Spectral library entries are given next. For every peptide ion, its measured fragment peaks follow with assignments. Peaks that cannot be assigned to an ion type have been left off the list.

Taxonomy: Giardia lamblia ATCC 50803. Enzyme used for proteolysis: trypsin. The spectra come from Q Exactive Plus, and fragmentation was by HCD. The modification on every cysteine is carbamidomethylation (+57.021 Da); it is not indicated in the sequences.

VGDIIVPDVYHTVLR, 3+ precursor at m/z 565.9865
<pre>
> 129.102:6 a2
> 136.076:4 imm Y
> 157.097:14 b2
> 169.133:3 int VP-28
> 175.119:6 y1
> 185.092:2 int PD-28
> 185.165:17 int IV-28
> 197.129:2 int VP
> 199.180:6 int II-28
> 201.123:18 int TV
> 213.087:15 int PD
> 213.159:8 int IV
> 227.175:10 int II
> 229.118:10 int DI
> 272.124:56 b3
> 286.139:20 int GDI
> 288.203:2 y2
> 312.155:15 int VPD
> 313.192:3 y5^2
> 342.202:9 int DII
> 357.213:22 a4
> 385.208:13 b4
> 387.273:2 y3
> 394.722:2 y6^2
> 399.223:12 int GDII
> 444.257:9 y7^2
> 470.297:5 a5
> 475.217:3 int PDVY
> 488.318:11 y4
> 498.292:5 b5
> 501.770:6 y8^2
> 541.293:8 y9-18^2
> 550.298:100 y9^2
> 590.827:3 y10-18^2
> 599.832:22 y10^2
> 612.279:3 int PDVYH
> 625.377:17 y5
> 788.441:18 y6
> 887.510:10 y7
> 1002.536:10 y8
> 1099.588:66 y9
> 1198.658:8 y10
> 1311.740:2 y11
</pre>
P(correct): 99%